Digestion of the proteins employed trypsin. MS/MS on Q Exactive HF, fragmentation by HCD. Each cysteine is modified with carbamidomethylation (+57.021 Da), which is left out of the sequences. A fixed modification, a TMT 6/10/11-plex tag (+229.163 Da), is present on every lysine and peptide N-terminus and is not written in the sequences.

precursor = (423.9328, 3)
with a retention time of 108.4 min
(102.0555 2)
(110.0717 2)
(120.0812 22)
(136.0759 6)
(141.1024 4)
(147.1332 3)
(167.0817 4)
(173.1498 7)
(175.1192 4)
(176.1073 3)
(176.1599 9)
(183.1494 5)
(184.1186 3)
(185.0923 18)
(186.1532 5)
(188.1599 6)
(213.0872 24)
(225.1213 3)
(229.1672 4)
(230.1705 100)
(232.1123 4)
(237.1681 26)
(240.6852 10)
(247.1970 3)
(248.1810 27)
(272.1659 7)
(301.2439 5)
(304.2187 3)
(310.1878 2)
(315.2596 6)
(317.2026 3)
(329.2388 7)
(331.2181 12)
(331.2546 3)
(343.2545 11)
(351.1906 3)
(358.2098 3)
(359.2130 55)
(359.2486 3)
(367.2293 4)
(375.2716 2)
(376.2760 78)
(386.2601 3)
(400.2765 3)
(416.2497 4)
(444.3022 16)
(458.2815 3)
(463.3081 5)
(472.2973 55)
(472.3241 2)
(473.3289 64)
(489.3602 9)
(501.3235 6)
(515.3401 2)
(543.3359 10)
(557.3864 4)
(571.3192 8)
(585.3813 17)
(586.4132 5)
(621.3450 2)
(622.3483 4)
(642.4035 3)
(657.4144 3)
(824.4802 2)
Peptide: EIIPDPK
Posterior probability: 0.85
Runners-up: none of these, probability 0.15
Modified residues: only the fixed ones
Precursor error: +1.6 ppm
Explained intensity: 64%
Bond coverage: 5 of 6
Precursor neutral mass: 1268.777 Da
Annotated peaks:
(102.0555 2) immonium E
(110.0717 2) unassigned
(120.0812 22) unassigned
(136.0759 6) unassigned
(141.1024 4) unassigned
(147.1332 3) unassigned
(167.0817 4) unassigned
(173.1498 7) unassigned
(175.1192 4) unassigned
(176.1073 3) unassigned
(176.1599 9) unassigned
(183.1494 5) unassigned
(184.1186 3) unassigned
(185.0923 18) int. PD-CO
(186.1532 5) unassigned
(188.1599 6) unassigned
(213.0872 24) int. PD
(225.1213 3) unassigned
(229.1672 4) unassigned
(230.1705 100) whole tag
(232.1123 4) unassigned
(237.1681 26) y2++
(240.6852 10) unassigned
(247.1970 3) unassigned
(248.1810 27) unassigned
(272.1659 7) unassigned
(301.2439 5) unassigned
(304.2187 3) unassigned
(310.1878 2) unassigned
(315.2596 6) unassigned
(317.2026 3) unassigned
(329.2388 7) unassigned
(331.2181 12) a1+
(331.2546 3) unassigned
(343.2545 11) unassigned
(351.1906 3) unassigned
(358.2098 3) unassigned
(359.2130 55) b1+
(359.2486 3) y1-NH3+
(367.2293 4) unassigned
(375.2716 2) unassigned
(376.2760 78) y1+
(386.2601 3) unassigned
(400.2765 3) unassigned
(416.2497 4) unassigned
(444.3022 16) a2+
(458.2815 3) unassigned
(463.3081 5) unassigned
(472.2973 55) b2+
(472.3241 2) unassigned
(473.3289 64) y2+
(489.3602 9) unassigned
(501.3235 6) unassigned
(515.3401 2) unassigned
(543.3359 10) unassigned
(557.3864 4) a3+
(571.3192 8) unassigned
(585.3813 17) b3+
(586.4132 5) unassigned
(621.3450 2) unassigned
(622.3483 4) unassigned
(642.4035 3) unassigned
(657.4144 3) unassigned
(824.4802 2) unassigned